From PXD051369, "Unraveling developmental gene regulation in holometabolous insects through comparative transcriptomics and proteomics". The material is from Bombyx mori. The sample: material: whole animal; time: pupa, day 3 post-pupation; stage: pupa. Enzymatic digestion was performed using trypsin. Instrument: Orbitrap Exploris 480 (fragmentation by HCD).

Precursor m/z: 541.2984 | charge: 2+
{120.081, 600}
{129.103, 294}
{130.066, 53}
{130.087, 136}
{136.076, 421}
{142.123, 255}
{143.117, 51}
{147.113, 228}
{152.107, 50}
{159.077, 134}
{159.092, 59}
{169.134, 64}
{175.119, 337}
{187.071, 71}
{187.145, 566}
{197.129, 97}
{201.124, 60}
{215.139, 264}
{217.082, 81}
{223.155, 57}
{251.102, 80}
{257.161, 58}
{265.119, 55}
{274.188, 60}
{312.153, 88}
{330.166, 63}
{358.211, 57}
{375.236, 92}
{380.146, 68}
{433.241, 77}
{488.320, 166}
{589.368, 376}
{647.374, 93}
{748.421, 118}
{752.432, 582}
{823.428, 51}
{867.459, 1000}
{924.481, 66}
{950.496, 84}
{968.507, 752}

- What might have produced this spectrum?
  * ITDYTLTVR, probability 99%

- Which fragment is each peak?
    175.119 y1
  274.188 y2
  375.236 y3
  488.320 y4
  589.368 y5
  752.432 y6
  867.459 y7
  968.507 y8
  215.139 b2
  330.166 b3
  257.161 y2-NH3
  358.211 y3-NH3
  950.496 y8-H2O
  197.129 b2-H2O
  312.153 b3-H2O
  187.145 a2
  201.124 internal-TV
  217.082 internal-TD
  265.119 internal-YT
  380.146 internal-TDY
  136.076 Imm-Y

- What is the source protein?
  DE-cadherin (A0A8R2HTH1), residues 374 to 382; the same sequence is also encoded elsewhere (other genes: 1).

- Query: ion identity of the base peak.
  Identity of m/z 867.459: y7 - the last 7 residues (DYTLTVR), charge 1+.

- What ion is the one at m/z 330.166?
  The peak at m/z 330.166 comes from b3, that is, the first 3 residues (ITD), charge 1+.